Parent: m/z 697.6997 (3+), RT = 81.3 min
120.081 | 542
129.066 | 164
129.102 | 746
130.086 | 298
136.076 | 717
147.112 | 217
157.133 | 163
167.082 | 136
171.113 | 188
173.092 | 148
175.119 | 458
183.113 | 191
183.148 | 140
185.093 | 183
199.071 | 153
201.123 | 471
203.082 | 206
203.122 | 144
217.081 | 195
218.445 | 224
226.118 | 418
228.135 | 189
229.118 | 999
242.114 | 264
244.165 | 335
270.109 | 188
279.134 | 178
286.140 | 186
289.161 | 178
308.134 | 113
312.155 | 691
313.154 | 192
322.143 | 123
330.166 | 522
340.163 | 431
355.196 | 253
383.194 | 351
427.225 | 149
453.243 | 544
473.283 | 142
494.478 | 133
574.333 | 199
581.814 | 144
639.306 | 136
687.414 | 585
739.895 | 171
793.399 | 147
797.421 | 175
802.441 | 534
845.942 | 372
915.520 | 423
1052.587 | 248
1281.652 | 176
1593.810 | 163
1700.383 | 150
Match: IDTAPPSGATQHLDLTALNR, probability 99%
Molecular formula: C89H147N27O31 | Theoretical neutral mass: 2090.0756 Da | Precursor error: +0.8 ppm | Matched intensity: 51% | Protein: Cell cycle control protein (Cwf19) (KXV57_006646, A0A9P8SXI1) | Protein positions: 304-323 | Neutral mass: 2090.077 Da | Order not shown by the fragments: I1-D2, P6-Q11, A17-L18
Peak assignments:
120.081 | 542 [none]
129.066 | 164 [internal-GA]
129.102 | 746 [none]
130.086 | 298 [none]
136.076 | 717 [none]
147.112 | 217 [none]
157.133 | 163 [none]
167.082 | 136 [internal-PS-H2O]
171.113 | 188 [none]
173.092 | 148 [internal-TA]
175.119 | 458 [y1]
183.113 | 191 [none]
183.148 | 140 [none]
185.093 | 183 [internal-PS]
199.071 | 153 [internal-DT-H2O]
201.123 | 471 [a2]
203.082 | 206 [none]
203.122 | 144 [none]
217.081 | 195 [internal-DT]
218.445 | 224 [none]
226.118 | 418 [none]
228.135 | 189 [internal-LN]
229.118 | 999 [b2]
242.114 | 264 [internal-PSG]
244.165 | 335 [none]
270.109 | 188 [none]
279.134 | 178 [none]
286.140 | 186 [none]
289.161 | 178 [y2]
308.134 | 113 [none]
312.155 | 691 [b3-H2O]
313.154 | 192 [none]
322.143 | 123 [none]
330.166 | 522 [b3]
340.163 | 431 [none]
355.196 | 253 [none]
383.194 | 351 [b4-H2O]
427.225 | 149 [none]
453.243 | 544 [none]
473.283 | 142 [y4]
494.478 | 133 [none]
574.333 | 199 [y5]
581.814 | 144 [y10-H2O²⁺]
639.306 | 136 [none]
687.414 | 585 [y6]
739.895 | 171 [y14-H2O²⁺]
793.399 | 147 [none]
797.421 | 175 [y15²⁺]
802.441 | 534 [y7]
845.942 | 372 [y16²⁺]
915.520 | 423 [y8]
1052.587 | 248 [y9]
1281.652 | 176 [none]
1593.810 | 163 [none]
1700.383 | 150 [none]

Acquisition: This sample is of Aspergillus fumigatus CEA10 origin. Conditions of this sample: strain: CEA10; extract: SDS buffer extract. Protein digestion was performed with trypsin. Instrument | Q Exactive HF.